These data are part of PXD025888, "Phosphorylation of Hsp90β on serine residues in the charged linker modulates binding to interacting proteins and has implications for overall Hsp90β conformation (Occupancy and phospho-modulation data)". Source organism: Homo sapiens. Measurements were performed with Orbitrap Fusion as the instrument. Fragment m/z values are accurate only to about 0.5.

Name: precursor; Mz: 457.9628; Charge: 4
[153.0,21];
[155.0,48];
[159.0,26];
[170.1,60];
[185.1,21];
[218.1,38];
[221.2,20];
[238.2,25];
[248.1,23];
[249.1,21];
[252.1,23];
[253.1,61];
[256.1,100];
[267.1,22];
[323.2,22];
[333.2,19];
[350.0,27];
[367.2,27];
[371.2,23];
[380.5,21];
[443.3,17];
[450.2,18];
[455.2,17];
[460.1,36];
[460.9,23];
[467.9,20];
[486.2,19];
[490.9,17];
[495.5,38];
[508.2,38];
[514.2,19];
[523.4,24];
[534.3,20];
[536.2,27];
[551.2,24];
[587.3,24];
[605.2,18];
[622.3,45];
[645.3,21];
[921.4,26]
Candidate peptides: unidentified
Precursor neutral mass: 1827.822 Da